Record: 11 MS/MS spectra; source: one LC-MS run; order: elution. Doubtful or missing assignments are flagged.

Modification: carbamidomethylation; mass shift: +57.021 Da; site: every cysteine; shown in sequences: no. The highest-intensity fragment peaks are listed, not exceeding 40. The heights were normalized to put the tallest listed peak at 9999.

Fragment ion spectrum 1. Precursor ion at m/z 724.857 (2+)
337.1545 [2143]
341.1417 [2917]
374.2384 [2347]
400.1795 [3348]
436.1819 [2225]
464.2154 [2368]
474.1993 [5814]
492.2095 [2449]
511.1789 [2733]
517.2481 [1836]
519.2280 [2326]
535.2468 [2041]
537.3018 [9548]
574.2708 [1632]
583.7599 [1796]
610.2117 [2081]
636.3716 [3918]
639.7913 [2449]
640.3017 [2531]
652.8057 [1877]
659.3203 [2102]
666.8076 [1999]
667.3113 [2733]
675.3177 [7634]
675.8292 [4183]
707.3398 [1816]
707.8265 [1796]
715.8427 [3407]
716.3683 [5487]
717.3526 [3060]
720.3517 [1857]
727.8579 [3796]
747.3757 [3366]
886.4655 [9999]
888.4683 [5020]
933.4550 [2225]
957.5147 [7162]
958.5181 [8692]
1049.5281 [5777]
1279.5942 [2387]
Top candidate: VANN[+0.9840]YYSVYVQK 60% / VAN[+0.9840]NYYSVYVQK 35%
What each peak is for the leading candidate:
337.1545 [2143] <?>
341.1417 [2917] <?>
374.2384 [2347] <y3>
400.1795 [3348] <b4>
436.1819 [2225] <?>
464.2154 [2368] <?>
474.1993 [5814] <?>
492.2095 [2449] <?>
511.1789 [2733] <?>
517.2481 [1836] <?>
519.2280 [2326] <?>
535.2468 [2041] <?>
537.3018 [9548] <y4>
574.2708 [1632] <y9-NH3++>
583.7599 [1796] <?>
610.2117 [2081] <?>
636.3716 [3918] <y5>
639.7913 [2449] <y10++>
640.3017 [2531] <?>
652.8057 [1877] <?>
659.3203 [2102] <?>
666.8076 [1999] <y11-NH3++>
667.3113 [2733] <y11-NH3++ iso1>
675.3177 [7634] <y11++>
675.8292 [4183] <?>
707.3398 [1816] <?>
707.8265 [1796] <?>
715.8427 [3407] <prec-H2O++>
716.3683 [5487] <?>
717.3526 [3060] <?>
720.3517 [1857] <?>
727.8579 [3796] <?>
747.3757 [3366] <?>
886.4655 [9999] <y7>
888.4683 [5020] <?>
933.4550 [2225] <?>
957.5147 [7162] <?>
958.5181 [8692] <?>
1049.5281 [5777] <y8>
1279.5942 [2387] <?>

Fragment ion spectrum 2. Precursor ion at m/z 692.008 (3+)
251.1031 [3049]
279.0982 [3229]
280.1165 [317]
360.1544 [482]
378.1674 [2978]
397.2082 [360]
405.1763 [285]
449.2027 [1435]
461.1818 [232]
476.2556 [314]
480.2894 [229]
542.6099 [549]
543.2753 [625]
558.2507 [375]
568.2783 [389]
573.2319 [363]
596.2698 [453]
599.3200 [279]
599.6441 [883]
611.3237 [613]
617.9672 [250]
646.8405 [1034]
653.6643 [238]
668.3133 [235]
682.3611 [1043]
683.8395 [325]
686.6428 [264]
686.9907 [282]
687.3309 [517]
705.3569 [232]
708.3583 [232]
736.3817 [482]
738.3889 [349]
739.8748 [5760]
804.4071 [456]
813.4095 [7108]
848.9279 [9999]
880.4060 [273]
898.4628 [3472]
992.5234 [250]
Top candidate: DYVAFN[+0.9840]AAASAQKPLEYSK 99%
Mods: deamidation on N6
Backbone bonds with an ion: 11 of 18
What each peak is:
251.1031 [3049] <a2>
279.0982 [3229] <b2>
280.1165 [317] <?>
360.1544 [482] <b3-H2O>
378.1674 [2978] <b3>
397.2082 [360] <y3>
405.1763 [285] <int. AFN[+0.9840]A>
449.2027 [1435] <b4>
461.1818 [232] <?>
476.2556 [314] <?>
480.2894 [229] <?>
542.6099 [549] <?>
543.2753 [625] <?>
558.2507 [375] <?>
568.2783 [389] <a5>
573.2319 [363] <?>
596.2698 [453] <b5>
599.3200 [279] <?>
599.6441 [883] <?>
611.3237 [613] <y11++>
617.9672 [250] <?>
646.8405 [1034] <y12++>
653.6643 [238] <y18+++>
668.3133 [235] <?>
682.3611 [1043] <y13++>
683.8395 [325] <?>
686.6428 [264] <?>
686.9907 [282] <?>
687.3309 [517] <?>
705.3569 [232] <?>
708.3583 [232] <?>
736.3817 [482] <y6>
738.3889 [349] <?>
739.8748 [5760] <y14++>
804.4071 [456] <y15-H2O++>
813.4095 [7108] <y15++>
848.9279 [9999] <y16++>
880.4060 [273] <?>
898.4628 [3472] <y17++>
992.5234 [250] <y8>

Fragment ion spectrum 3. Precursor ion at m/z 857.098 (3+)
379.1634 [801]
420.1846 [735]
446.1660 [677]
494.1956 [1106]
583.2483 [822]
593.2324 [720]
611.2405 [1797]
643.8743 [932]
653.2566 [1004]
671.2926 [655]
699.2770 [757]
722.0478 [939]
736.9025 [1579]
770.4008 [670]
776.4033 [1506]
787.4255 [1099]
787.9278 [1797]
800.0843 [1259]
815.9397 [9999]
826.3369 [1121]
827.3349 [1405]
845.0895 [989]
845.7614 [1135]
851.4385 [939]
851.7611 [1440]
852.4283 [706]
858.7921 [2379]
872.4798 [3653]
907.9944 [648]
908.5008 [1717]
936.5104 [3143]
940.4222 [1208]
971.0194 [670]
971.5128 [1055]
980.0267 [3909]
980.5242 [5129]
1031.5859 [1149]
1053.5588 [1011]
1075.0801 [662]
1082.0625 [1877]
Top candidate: GDAYGFSGAIGTAN[+0.9840]GVVSSTKPSAVVR 85%
Mods: deamidation on N14
Backbone bonds with an ion: 11 of 26
What each peak is:
379.1634 [801] <?>
420.1846 [735] <?>
446.1660 [677] <b5-H2O>
494.1956 [1106] <?>
583.2483 [822] <a6>
593.2324 [720] <b6-H2O>
611.2405 [1797] <b6>
643.8743 [932] <y13++>
653.2566 [1004] <?>
671.2926 [655] <?>
699.2770 [757] <?>
722.0478 [939] <?>
736.9025 [1579] <y15++>
770.4008 [670] <?>
776.4033 [1506] <?>
787.4255 [1099] <y16++>
787.9278 [1797] <y16++ iso1>
800.0843 [1259] <?>
815.9397 [9999] <y17++>
826.3369 [1121] <b9>
827.3349 [1405] <?>
845.0895 [989] <?>
845.7614 [1135] <?>
851.4385 [939] <?>
851.7611 [1440] <?>
852.4283 [706] <?>
858.7921 [2379] <?>
872.4798 [3653] <y18++>
907.9944 [648] <y19++>
908.5008 [1717] <?>
936.5104 [3143] <y20++>
940.4222 [1208] <?>
971.0194 [670] <y21-H2O++>
971.5128 [1055] <y21-NH3++>
980.0267 [3909] <y21++>
980.5242 [5129] <y21++ iso1>
1031.5859 [1149] <y10>
1053.5588 [1011] <y22++>
1075.0801 [662] <?>
1082.0625 [1877] <y23++>

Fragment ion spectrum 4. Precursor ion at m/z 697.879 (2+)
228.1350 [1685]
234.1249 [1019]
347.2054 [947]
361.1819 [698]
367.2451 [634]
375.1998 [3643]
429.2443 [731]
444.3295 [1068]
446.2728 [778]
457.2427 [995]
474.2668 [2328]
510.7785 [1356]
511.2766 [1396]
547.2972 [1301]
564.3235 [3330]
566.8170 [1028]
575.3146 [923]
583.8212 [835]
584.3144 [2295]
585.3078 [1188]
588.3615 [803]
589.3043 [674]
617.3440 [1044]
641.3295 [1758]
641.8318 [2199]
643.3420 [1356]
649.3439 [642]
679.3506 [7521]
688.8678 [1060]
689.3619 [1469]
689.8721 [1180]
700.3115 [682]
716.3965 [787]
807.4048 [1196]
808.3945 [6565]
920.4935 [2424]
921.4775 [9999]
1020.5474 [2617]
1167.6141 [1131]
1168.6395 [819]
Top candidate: LNFVLEN[+0.9840]NFKR 90%
Mods: deamidation on N7
Backbone bonds with an ion: 7 of 10
Protein: Asparagine--tRNA ligase (asnS, A0AAC9GI79)
Position in protein: 306-316
What each peak is:
228.1350 [1685] <b2>
234.1249 [1019] <?>
347.2054 [947] <a3>
361.1819 [698] <?>
367.2451 [634] <?>
375.1998 [3643] <b3>
429.2443 [731] <?>
444.3295 [1068] <?>
446.2728 [778] <a4>
457.2427 [995] <b4-NH3>
474.2668 [2328] <b4>
510.7785 [1356] <y8++>
511.2766 [1396] <y8++ iso1>
547.2972 [1301] <y4-NH3>
564.3235 [3330] <y4>
566.8170 [1028] <?>
575.3146 [923] <?>
583.8212 [835] <?>
584.3144 [2295] <y9++>
585.3078 [1188] <?>
588.3615 [803] <?>
589.3043 [674] <?>
617.3440 [1044] <?>
641.3295 [1758] <y10++>
641.8318 [2199] <y10++ iso1>
643.3420 [1356] <?>
649.3439 [642] <?>
679.3506 [7521] <y5>
688.8678 [1060] <prec-H2O++>
689.3619 [1469] <prec-NH3++>
689.8721 [1180] <?>
700.3115 [682] <?>
716.3965 [787] <b6>
807.4048 [1196] <?>
808.3945 [6565] <y6>
920.4935 [2424] <?>
921.4775 [9999] <y7>
1020.5474 [2617] <y8>
1167.6141 [1131] <y9>
1168.6395 [819] <?>

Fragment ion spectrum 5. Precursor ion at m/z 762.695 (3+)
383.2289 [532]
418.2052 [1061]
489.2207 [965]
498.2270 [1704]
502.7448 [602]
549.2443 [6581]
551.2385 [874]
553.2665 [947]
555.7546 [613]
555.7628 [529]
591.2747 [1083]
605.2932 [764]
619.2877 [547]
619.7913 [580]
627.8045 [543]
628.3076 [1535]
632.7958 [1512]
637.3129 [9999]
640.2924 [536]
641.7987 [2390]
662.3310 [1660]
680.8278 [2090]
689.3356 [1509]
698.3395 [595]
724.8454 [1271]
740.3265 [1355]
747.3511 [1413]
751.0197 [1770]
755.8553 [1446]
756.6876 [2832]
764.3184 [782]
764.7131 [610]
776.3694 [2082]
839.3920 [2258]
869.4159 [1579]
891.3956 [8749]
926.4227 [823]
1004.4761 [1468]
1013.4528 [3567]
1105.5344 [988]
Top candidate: AYKDN[+0.9840]FVSSPATIDNIMNER 90%
Mods: deamidation on N5
Backbone bonds with an ion: 12 of 19
What each peak is:
383.2289 [532] <int. PATI>
418.2052 [1061] <y3>
489.2207 [965] <?>
498.2270 [1704] <b9-H2O++>
502.7448 [602] <y8++>
549.2443 [6581] <y4>
551.2385 [874] <?>
553.2665 [947] <y9++>
555.7546 [613] <?>
555.7628 [529] <b10++>
591.2747 [1083] <b11++>
605.2932 [764] <?>
619.2877 [547] <?>
619.7913 [580] <?>
627.8045 [543] <?>
628.3076 [1535] <y11-H2O++>
632.7958 [1512] <b12-H2O++>
637.3129 [9999] <y11++>
640.2924 [536] <?>
641.7987 [2390] <b12++>
662.3310 [1660] <y5>
680.8278 [2090] <y12++>
689.3356 [1509] <b13-H2O++>
698.3395 [595] <b13++>
724.8454 [1271] <?>
740.3265 [1355] <b6>
747.3511 [1413] <?>
751.0197 [1770] <?>
755.8553 [1446] <b14++>
756.6876 [2832] <prec-H2O+++>
764.3184 [782] <?>
764.7131 [610] <?>
776.3694 [2082] <y6>
839.3920 [2258] <b7>
869.4159 [1579] <b16++>
891.3956 [8749] <y7>
926.4227 [823] <b8>
1004.4761 [1468] <y8>
1013.4528 [3567] <b9>
1105.5344 [988] <y9>

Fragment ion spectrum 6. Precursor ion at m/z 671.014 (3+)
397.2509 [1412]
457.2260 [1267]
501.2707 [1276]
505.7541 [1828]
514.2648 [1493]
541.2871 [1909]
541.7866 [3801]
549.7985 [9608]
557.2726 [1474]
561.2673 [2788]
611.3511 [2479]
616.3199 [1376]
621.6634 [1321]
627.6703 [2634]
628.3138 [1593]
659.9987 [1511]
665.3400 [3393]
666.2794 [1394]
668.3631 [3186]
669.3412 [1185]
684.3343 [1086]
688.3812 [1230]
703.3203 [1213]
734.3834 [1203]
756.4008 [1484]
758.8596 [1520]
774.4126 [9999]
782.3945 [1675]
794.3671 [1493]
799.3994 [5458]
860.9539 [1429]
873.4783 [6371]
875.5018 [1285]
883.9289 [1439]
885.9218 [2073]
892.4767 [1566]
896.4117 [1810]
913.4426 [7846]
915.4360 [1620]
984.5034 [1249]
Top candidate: no peptide assigned

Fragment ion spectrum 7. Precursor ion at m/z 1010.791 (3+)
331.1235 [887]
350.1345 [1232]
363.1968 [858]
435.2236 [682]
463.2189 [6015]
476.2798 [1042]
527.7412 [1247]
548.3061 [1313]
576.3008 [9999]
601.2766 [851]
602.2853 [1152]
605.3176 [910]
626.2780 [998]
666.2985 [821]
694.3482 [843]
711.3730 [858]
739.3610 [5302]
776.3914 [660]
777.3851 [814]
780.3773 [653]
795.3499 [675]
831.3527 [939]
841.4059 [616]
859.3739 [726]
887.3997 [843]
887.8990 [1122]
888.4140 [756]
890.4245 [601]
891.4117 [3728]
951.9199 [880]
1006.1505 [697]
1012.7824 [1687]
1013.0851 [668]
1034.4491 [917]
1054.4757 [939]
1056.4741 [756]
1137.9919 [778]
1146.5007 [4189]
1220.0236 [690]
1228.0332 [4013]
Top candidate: SDFLIYPEYEITNDEFYN[+0.9840]GNEISTR 95% / SDFLIYPEYEITNDEFYNGN[+0.9840]EISTR 5%
Mods: deamidation on N18
Backbone bonds with an ion: 13 of 24
What each peak is for the leading candidate:
331.1235 [887] <int. TND>
350.1345 [1232] <b3>
363.1968 [858] <y3>
435.2236 [682] <a4>
463.2189 [6015] <b4>
476.2798 [1042] <y4>
527.7412 [1247] <y9++>
548.3061 [1313] <a5>
576.3008 [9999] <b5>
601.2766 [851] <y10++>
602.2853 [1152] <?>
605.3176 [910] <y5>
626.2780 [998] <?>
666.2985 [821] <?>
694.3482 [843] <?>
711.3730 [858] <a6>
739.3610 [5302] <b6>
776.3914 [660] <y7>
777.3851 [814] <?>
780.3773 [653] <?>
795.3499 [675] <?>
831.3527 [939] <?>
841.4059 [616] <?>
859.3739 [726] <?>
887.3997 [843] <y15++>
887.8990 [1122] <y15++ iso1>
888.4140 [756] <?>
890.4245 [601] <?>
891.4117 [3728] <y8>
951.9199 [880] <y16++>
1006.1505 [697] <?>
1012.7824 [1687] <?>
1013.0851 [668] <?>
1034.4491 [917] <?>
1054.4757 [939] <y9>
1056.4741 [756] <?>
1137.9919 [778] <y19-NH3++>
1146.5007 [4189] <y19++>
1220.0236 [690] <?>
1228.0332 [4013] <y20++>

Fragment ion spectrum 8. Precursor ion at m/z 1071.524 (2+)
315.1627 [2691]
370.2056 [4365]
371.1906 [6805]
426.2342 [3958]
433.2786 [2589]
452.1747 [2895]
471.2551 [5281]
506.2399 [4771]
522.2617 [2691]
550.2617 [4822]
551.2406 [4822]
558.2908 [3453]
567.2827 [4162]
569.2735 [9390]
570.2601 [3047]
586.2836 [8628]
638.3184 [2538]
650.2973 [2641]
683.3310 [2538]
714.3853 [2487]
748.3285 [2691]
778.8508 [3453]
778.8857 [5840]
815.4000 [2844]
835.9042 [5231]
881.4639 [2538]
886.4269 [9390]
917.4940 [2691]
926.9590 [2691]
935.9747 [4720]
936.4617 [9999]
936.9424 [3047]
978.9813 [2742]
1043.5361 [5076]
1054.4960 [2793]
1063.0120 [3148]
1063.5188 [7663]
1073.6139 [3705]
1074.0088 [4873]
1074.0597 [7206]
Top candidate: not identified

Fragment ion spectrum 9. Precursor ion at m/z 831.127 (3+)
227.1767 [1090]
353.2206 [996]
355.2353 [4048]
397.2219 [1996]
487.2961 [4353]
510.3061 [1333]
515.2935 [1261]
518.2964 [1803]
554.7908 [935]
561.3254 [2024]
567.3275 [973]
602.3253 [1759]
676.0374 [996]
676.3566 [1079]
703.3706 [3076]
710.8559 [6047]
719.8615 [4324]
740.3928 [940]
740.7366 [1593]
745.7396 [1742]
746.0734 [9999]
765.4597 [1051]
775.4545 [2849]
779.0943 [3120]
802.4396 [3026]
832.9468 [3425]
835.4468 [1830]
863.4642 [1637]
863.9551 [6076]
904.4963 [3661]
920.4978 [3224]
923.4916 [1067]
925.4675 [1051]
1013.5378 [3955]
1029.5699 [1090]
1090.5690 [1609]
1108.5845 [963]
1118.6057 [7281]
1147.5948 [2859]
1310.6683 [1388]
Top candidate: GVVPIWLGGDALGGAVNIVTN[+0.9840]SKPR 90%
Mods: deamidation on N21
Backbone bonds with an ion: 12 of 24
What each peak is:
227.1767 [1090] <?>
353.2206 [996] <b4>
355.2353 [4048] <?>
397.2219 [1996] <int. PIW>
487.2961 [4353] <y4>
510.3061 [1333] <int. PIWL>
515.2935 [1261] <y9++>
518.2964 [1803] <?>
554.7908 [935] <?>
561.3254 [2024] <?>
567.3275 [973] <int. PIWLG>
602.3253 [1759] <y5>
676.0374 [996] <?>
676.3566 [1079] <?>
703.3706 [3076] <y6>
710.8559 [6047] <?>
719.8615 [4324] <?>
740.3928 [940] <?>
740.7366 [1593] <?>
745.7396 [1742] <?>
746.0734 [9999] <y22+++>
765.4597 [1051] <b7>
775.4545 [2849] <?>
779.0943 [3120] <y23+++>
802.4396 [3026] <y7>
832.9468 [3425] <?>
835.4468 [1830] <y17++>
863.4642 [1637] <?>
863.9551 [6076] <y18++>
904.4963 [3661] <?>
920.4978 [3224] <y19++>
923.4916 [1067] <?>
925.4675 [1051] <?>
1013.5378 [3955] <y20++>
1029.5699 [1090] <y9>
1090.5690 [1609] <?>
1108.5845 [963] <?>
1118.6057 [7281] <y22++>
1147.5948 [2859] <?>
1310.6683 [1388] <?>

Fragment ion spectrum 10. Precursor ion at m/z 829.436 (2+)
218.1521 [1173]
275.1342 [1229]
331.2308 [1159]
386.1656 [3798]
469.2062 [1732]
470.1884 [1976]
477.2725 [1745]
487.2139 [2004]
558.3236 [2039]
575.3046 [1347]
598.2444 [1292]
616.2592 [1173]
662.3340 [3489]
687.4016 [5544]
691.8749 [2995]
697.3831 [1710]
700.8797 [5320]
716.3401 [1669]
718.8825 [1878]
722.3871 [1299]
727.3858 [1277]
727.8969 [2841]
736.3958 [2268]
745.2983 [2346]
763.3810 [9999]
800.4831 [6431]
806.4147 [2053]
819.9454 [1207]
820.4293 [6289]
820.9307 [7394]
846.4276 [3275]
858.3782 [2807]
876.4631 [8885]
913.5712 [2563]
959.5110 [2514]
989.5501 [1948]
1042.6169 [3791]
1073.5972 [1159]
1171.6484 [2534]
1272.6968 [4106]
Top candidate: N[+0.9840]AAQTEELLNELIAK 98%
Mods: deamidation on N1
Backbone bonds with an ion: 10 of 14
What each peak is:
218.1521 [1173] <y2>
275.1342 [1229] <?>
331.2308 [1159] <y3>
386.1656 [3798] <b4>
469.2062 [1732] <b5-H2O>
470.1884 [1976] <b5-NH3>
477.2725 [1745] <?>
487.2139 [2004] <b5>
558.3236 [2039] <?>
575.3046 [1347] <?>
598.2444 [1292] <b6-H2O>
616.2592 [1173] <b6>
662.3340 [3489] <?>
687.4016 [5544] <y6>
691.8749 [2995] <y12-H2O++>
697.3831 [1710] <?>
700.8797 [5320] <y12++>
716.3401 [1669] <?>
718.8825 [1878] <?>
722.3871 [1299] <?>
727.3858 [1277] <y13-H2O++>
727.8969 [2841] <y13-NH3++>
736.3958 [2268] <y13++>
745.2983 [2346] <b7>
763.3810 [9999] <?>
800.4831 [6431] <y7>
806.4147 [2053] <?>
819.9454 [1207] <?>
820.4293 [6289] <prec-H2O++>
820.9307 [7394] <prec-NH3++>
846.4276 [3275] <?>
858.3782 [2807] <b8>
876.4631 [8885] <?>
913.5712 [2563] <y8>
959.5110 [2514] <?>
989.5501 [1948] <?>
1042.6169 [3791] <y9>
1073.5972 [1159] <?>
1171.6484 [2534] <y10>
1272.6968 [4106] <y11>

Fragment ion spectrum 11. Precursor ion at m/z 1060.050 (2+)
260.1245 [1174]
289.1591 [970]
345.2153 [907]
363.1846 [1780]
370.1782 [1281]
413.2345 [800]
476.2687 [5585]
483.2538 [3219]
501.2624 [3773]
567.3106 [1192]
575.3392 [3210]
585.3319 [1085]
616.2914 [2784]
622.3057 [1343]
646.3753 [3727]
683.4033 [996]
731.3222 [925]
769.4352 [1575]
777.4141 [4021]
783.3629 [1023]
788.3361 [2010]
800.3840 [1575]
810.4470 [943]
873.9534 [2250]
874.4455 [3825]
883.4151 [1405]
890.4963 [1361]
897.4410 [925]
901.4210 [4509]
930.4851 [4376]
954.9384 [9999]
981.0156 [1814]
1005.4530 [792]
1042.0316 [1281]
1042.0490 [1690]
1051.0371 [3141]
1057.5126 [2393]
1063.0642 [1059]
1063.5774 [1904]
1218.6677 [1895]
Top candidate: GTTLGADN[+0.9840]GLGVATIMAVLESK 98%
Mods: deamidation on N8
Backbone bonds with an ion: 15 of 21
What each peak is:
260.1245 [1174] <b3>
289.1591 [970] <?>
345.2153 [907] <?>
363.1846 [1780] <y3>
370.1782 [1281] <?>
413.2345 [800] <int. AVLE>
476.2687 [5585] <y4>
483.2538 [3219] <b6-H2O>
501.2624 [3773] <b6>
567.3106 [1192] <?>
575.3392 [3210] <y5>
585.3319 [1085] <?>
616.2914 [2784] <b7>
622.3057 [1343] <?>
646.3753 [3727] <y6>
683.4033 [996] <?>
731.3222 [925] <b8>
769.4352 [1575] <?>
777.4141 [4021] <y7>
783.3629 [1023] <?>
788.3361 [2010] <b9>
800.3840 [1575] <?>
810.4470 [943] <?>
873.9534 [2250] <y18++>
874.4455 [3825] <?>
883.4151 [1405] <b10-H2O>
890.4963 [1361] <y8>
897.4410 [925] <?>
901.4210 [4509] <b10>
930.4851 [4376] <y19++>
954.9384 [9999] <?>
981.0156 [1814] <y20++>
1005.4530 [792] <?>
1042.0316 [1281] <?>
1042.0490 [1690] <?>
1051.0371 [3141] <prec-H2O++>
1057.5126 [2393] <b12>
1063.0642 [1059] <?>
1063.5774 [1904] <?>
1218.6677 [1895] <y12>

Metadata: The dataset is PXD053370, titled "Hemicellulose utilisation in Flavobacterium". The sample material stems from Flavobacterium sp. F52. Proteins were subjected to digestion with trypsin. Mass spectrometer: Orbitrap Fusion.